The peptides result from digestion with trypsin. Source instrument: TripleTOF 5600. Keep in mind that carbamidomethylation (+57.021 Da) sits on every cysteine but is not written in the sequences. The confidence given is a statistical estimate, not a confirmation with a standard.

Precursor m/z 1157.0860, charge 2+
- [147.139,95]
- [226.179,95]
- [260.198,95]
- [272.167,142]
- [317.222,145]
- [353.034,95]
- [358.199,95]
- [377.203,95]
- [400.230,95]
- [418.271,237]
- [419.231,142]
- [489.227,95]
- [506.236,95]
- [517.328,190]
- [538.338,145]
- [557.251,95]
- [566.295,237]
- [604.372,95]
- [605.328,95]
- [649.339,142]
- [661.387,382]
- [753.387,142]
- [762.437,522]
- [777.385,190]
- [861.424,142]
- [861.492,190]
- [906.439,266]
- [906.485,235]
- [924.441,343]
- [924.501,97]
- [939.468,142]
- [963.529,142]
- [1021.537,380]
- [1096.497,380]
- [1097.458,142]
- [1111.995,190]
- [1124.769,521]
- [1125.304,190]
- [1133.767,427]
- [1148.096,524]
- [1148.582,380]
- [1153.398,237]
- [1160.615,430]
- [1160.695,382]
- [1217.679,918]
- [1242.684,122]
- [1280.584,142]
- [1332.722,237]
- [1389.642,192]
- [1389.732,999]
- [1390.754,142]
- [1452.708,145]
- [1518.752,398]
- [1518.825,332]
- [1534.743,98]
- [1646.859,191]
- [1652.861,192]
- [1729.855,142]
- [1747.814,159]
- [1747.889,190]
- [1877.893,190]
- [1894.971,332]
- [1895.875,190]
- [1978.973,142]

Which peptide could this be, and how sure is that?
GTIFFTQEGDGPTTVTGSVTGLK
Confidence: 0.99

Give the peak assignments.
  260.198 y2
  317.222 y3
  418.271 y4
  517.328 y5
  604.372 y6
  661.387 y7
  762.437 y8
  861.492 y9
  1217.679 y13
  1332.722 y14
  1389.732 y15
  1518.752 y16
  1747.889 y18
  1894.971 y19
  419.231 b4
  566.295 b5
  924.441 b8
  1096.497 b10
  1895.875 b19
  1729.855 y18-18
  939.468 y19-17^2
  649.339 b6-18
  777.385 b7-18
  906.439 b8-18
  1877.893 b19-18
  1978.973 b20-18
  1148.096 p-18^2
  1148.582 p-17^2

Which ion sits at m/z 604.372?
mz=604.372; ion=y6; description=the last 6 residues (SVTGLK), charge 1+

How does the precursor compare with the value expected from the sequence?
The deviation from the calculated m/z of 1157.0841 is +1.7 ppm.

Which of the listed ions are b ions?
b4, b5, b8, b10 and b19.